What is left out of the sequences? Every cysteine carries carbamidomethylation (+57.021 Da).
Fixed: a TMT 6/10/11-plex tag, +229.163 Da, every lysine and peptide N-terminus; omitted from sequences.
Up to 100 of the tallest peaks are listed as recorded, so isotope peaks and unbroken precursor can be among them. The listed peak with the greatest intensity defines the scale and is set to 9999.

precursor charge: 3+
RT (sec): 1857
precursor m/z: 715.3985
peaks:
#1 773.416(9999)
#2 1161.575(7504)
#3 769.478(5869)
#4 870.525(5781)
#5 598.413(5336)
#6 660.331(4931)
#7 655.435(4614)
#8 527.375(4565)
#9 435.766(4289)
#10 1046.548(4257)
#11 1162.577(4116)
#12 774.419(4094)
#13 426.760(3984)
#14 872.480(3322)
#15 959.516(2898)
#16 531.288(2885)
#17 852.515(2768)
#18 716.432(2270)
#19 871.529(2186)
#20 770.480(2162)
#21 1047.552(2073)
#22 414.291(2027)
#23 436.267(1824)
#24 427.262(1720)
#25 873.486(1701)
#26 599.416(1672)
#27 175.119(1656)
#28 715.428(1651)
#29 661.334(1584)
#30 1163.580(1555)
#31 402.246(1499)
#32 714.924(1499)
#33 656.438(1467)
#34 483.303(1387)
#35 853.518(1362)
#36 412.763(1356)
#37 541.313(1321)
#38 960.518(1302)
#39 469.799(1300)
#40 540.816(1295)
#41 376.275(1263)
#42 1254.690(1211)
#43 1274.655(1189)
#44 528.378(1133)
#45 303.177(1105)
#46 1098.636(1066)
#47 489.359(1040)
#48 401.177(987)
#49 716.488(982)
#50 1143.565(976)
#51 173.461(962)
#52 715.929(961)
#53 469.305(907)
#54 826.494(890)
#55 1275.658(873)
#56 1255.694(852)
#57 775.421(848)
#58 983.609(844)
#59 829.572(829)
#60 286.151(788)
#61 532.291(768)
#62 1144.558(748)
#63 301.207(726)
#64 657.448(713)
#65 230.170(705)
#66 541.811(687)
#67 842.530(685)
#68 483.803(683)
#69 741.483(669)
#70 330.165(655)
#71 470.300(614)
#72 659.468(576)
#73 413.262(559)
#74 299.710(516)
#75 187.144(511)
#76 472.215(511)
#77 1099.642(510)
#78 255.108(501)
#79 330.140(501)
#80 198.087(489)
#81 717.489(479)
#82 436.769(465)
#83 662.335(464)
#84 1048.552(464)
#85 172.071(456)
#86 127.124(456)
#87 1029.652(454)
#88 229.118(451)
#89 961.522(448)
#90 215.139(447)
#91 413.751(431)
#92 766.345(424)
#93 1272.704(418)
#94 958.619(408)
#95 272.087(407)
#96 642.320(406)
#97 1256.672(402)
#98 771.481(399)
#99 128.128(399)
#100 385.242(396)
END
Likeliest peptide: AILAGNTLDSSVLEEVQR [0.99]
Modifications: only the fixed ones; Elemental formula: C89[13C]4H159N24[15N]O32; Calculated monoisotopic mass: 2143.1688 Da; Bond coverage: 17 of 17; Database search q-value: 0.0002
What each peak is: reporter 127.124 | reporter 128.128 | int. GN 172.071 | y1 175.119 | int. TL-28 187.144 | int. TL 215.139 | int. LD 229.118 | whole tag 230.170 | y2-17 286.151 | b1 301.207 | y2 303.177 | int. TLD 330.165 | y3 402.246 | b2 414.291 | b3 527.375 | b3 iso1 528.378 | y4 531.288 | y4 iso1 532.291 | b4 598.413 | b4 iso1 599.416 | y5-18 642.320 | b5 655.435 | b5 iso1 656.438 | y5 660.331 | y5 iso1 661.334 | y5 iso2 662.335 | a6 741.483 | b6 769.478 | b6 iso1 770.480 | b6 iso2 771.481 | y6 773.416 | y6 iso1 774.419 | y6 iso2 775.421 | a7 842.530 | b7-18 852.515 | b7-18 iso1 853.518 | b7 870.525 | b7 iso1 871.529 | y7 872.480 | y7 iso1 873.486 | y8 959.516 | y8 iso1 960.518 | y8 iso2 961.522 | b8 983.609 | y9 1046.548 | y9 iso1 1047.552 | y9 iso2 1048.552 | b9 1098.636 | b9 iso1 1099.642 | y10-18 1143.565 | y10 1161.575 | y10 iso1 1162.577 | y10 iso2 1163.580 | b11-18 1254.690 | b11-18 iso1 1255.694 | b11 1272.704 | y11 1274.655 | y11 iso1 1275.658

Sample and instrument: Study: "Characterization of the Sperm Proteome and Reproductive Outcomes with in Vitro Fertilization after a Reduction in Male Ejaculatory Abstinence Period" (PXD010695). Sample species: Homo sapiens. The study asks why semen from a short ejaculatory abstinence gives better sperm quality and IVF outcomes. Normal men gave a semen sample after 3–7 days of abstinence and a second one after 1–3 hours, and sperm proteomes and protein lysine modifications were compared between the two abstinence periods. Sample details: material: sperm from semen; clinical group: normal. Peptides were produced with trypsin as the protease. Fragmentation: HCD; instrument: Orbitrap Fusion.